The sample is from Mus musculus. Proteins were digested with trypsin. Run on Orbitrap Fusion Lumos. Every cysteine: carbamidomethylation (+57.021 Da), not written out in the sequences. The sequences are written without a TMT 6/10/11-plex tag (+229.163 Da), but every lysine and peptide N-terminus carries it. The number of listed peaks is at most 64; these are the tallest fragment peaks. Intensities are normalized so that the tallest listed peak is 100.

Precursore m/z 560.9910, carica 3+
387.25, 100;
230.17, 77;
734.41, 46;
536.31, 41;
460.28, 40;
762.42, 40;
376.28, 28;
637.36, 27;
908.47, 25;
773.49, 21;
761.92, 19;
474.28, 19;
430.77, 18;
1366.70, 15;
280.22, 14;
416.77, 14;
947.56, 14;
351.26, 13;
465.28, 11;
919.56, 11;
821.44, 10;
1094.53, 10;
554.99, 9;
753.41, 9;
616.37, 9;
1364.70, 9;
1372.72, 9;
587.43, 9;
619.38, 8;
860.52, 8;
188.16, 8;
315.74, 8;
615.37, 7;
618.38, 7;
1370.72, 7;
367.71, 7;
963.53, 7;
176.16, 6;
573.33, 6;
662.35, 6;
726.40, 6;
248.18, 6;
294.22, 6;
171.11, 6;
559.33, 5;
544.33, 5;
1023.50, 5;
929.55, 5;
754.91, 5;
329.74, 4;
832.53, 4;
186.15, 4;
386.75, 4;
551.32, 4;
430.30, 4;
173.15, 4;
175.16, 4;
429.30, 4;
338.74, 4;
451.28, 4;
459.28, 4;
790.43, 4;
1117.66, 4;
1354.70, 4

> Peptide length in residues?
9 amino acid residues.

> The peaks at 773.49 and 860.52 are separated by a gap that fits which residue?
The interval measures 87.03 and matches serine (S), residue mass 87.03.

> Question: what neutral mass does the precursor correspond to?
The calculation (m/z − 1.00728) × 3 returns 1679.951 Da.

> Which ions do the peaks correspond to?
[(376.28, "y1"), (536.31, "y2"), (637.36, "y3"), (734.41, "y4"), (367.71, "y4²⁺"), (821.44, "y5"), (908.47, "y6"), (1023.50, "y7"), (1094.53, "y8"), (587.43, "b1"), (294.22, "b1²⁺"), (329.74, "b2²⁺"), (773.49, "b3"), (387.25, "b3²⁺"), (860.52, "b4"), (430.77, "b4²⁺"), (947.56, "b5"), (474.28, "b5²⁺"), (573.33, "b7²⁺"), (929.55, "b5-H2O"), (465.28, "b5-H2O²⁺"), (832.53, "a4"), (919.56, "a5"), (554.99, "precursor-H2O³⁺"), (230.17, "intact tag")]

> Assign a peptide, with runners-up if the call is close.
KADSSPTCK - 99%

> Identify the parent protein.
FXYD domain-containing ion transport regulator (Fxyd7, Q6P8R9), residues 53 to 61.